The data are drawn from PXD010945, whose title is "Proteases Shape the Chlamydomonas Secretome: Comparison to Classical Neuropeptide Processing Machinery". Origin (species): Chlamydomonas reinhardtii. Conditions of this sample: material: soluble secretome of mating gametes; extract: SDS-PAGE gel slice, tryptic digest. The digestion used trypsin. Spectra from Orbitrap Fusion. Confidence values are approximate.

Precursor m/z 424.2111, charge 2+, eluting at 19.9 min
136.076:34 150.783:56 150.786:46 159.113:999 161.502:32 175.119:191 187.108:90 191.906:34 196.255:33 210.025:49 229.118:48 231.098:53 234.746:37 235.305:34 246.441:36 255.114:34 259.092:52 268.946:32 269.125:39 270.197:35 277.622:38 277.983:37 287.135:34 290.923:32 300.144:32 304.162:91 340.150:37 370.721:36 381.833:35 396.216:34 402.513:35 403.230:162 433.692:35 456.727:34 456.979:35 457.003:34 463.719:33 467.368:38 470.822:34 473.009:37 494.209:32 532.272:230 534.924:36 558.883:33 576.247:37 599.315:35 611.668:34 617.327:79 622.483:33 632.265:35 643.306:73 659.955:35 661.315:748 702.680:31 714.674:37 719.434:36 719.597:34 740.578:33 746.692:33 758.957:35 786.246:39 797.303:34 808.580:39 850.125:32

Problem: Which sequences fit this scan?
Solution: SVEEVER (prob. 99%)

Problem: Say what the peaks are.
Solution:
175.12 y1 +R
304.16 y2 +E
403.23 y3 +V
532.27 y4 +E
661.32 y5 +E
187.11 b2 +SV
287.14 y2-NH3
643.31 y5-H2O
159.11 a2
229.12 int. VE
231.10 int. EE-CO
259.09 int. EE